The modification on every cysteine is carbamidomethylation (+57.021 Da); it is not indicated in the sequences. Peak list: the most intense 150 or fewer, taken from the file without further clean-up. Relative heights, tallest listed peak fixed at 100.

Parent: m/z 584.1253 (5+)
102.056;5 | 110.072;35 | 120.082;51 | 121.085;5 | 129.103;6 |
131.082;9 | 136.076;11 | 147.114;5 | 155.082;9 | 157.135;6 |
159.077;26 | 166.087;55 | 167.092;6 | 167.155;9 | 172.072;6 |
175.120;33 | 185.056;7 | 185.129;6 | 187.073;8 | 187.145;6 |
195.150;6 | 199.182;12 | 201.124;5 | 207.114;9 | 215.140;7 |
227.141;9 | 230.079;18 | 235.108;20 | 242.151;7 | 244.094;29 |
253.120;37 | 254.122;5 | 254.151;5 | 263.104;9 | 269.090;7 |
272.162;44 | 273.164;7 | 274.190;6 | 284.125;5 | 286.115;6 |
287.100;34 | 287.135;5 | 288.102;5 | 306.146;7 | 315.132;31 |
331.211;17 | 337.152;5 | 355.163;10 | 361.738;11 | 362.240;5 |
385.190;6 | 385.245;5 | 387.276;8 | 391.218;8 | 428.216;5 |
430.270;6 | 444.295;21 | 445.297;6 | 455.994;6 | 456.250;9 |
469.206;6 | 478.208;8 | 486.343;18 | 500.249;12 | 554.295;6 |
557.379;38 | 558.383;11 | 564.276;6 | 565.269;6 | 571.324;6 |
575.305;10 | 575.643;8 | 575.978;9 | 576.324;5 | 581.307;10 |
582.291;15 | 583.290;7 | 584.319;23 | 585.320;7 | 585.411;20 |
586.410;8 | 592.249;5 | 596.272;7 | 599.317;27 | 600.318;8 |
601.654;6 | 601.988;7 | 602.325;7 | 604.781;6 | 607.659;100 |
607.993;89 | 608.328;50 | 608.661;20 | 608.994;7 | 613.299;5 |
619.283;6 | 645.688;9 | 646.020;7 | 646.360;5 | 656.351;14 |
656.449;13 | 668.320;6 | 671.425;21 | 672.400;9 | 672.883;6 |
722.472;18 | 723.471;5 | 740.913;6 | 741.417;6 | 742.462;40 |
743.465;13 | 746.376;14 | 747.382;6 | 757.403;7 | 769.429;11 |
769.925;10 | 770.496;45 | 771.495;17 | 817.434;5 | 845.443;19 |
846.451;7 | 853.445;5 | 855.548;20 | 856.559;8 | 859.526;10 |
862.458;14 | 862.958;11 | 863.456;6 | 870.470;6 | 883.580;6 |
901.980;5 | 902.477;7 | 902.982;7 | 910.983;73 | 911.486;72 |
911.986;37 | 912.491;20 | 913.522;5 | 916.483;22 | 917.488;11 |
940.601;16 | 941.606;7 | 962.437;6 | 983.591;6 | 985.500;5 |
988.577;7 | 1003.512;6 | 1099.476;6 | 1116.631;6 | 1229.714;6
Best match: LTNGNVISALIPGEGHNLQEHHVVLVR
Confidence: confident
Other contenders: nothing close
Modifications: none | Elemental formula: C128H210N40O38 | Calculated monoisotopic mass: 2915.5730 Da | Precursor mass error: +5.9 ppm | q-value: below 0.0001 | Source protein: Mitochondrial 37S ribosomal protein MRPS12 (CAALFM_C106070WA, Q5AA46) | Position in protein: 113-139 | Species: Candida albicans | Order not shown by the fragments: L1-T2, N3-N5, I7-A9, G13-E14, H16-N17, H22-V23
Identified fragments: 175.120 is y1 | 274.190 is y2 | 387.276 is y3 | 486.343 is y4 | 722.472 is y6 | 361.738 is y6++ | 859.526 is y7 | 430.270 is y7++ | 988.577 is y8 | 1116.631 is y9 | 1229.714 is y10 | 740.913 is y12++ | 769.429 is y13++ | 862.458 is y15++ | 575.305 is y15+++ | 910.983 is y16++ | 607.659 is y16+++ | 215.140 is b2 | 500.249 is b5 | 599.317 is b6 | 870.470 is b9 | 901.980 is y16-H2O++ | 902.477 is y16-NH3++ | 581.307 is b6-H2O | 582.291 is b6-NH3 | 853.445 is b9-NH3 | 187.145 is a2 | 571.324 is a6 | 244.094 is int GEG | 254.151 is int ISA-H2O | 272.162 is int ISA | 284.125 is int PGE | 286.115 is int NGN | 385.245 is int ISAL | 478.208 is int PGEGH | 592.249 is int PGEGHN | 102.056 is imm(E) | 110.072 is imm(H) | 273.164 is int ISA isotope | 362.240 is y6++ isotope | 575.643 is y15+++ isotope | 575.978 is y15+++ 2nd isotope | 583.290 is b6-NH3 isotope | 600.318 is b6 isotope | 607.993 is y16+++ isotope | 608.328 is y16+++ 2nd isotope | 608.661 is y16+++ 3rd isotope | 723.471 is y6 isotope | 741.417 is y12++ isotope | 769.925 is y13++ isotope | 862.958 is y15++ isotope | 863.456 is y15++ 2nd isotope | 902.982 is y16-NH3++ isotope | 911.486 is y16++ isotope | 911.986 is y16++ 2nd isotope | 912.491 is y16++ 3rd isotope

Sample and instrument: Taxonomy: Candida albicans. The sample: material: isolated mitochondria; extract: FASP trypsin digest. Enzyme used for proteolysis: trypsin. Acquisition: HCD on LTQ Orbitrap Elite.